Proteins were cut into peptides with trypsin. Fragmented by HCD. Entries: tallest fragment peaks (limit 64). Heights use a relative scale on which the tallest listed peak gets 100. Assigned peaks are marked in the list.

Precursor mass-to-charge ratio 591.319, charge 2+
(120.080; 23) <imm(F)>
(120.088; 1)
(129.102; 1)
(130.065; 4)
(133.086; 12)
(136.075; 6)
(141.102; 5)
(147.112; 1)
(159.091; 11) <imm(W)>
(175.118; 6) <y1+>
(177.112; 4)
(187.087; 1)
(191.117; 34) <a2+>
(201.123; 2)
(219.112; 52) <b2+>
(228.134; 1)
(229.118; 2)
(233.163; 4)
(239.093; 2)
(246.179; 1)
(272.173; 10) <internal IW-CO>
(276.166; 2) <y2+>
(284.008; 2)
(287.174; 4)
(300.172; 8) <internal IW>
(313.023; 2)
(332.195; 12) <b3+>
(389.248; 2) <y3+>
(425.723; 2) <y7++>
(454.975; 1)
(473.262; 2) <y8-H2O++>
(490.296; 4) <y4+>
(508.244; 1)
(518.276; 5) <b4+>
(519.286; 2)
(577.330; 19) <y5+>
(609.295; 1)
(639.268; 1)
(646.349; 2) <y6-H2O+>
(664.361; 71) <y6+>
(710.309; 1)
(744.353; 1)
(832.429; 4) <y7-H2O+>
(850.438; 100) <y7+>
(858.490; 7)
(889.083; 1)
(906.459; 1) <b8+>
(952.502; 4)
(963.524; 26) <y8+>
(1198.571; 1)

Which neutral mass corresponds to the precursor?
M = (m/z − 1.00728) × 2 = 1180.623 Da.

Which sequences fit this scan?
AFIWSSTLTR (confidence 0.90) or AFLWSSTLTR (confidence 0.05)

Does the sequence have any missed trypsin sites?
No.

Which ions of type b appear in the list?
b2, b3, b4 and b8.

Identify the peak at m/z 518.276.
The peak at m/z 518.276 is assigned to b4+, which represents the first 4 residues (AFIW), charge 1+.

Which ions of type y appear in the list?
y1, y2, y3, y4, y5, y6, y7 and y8.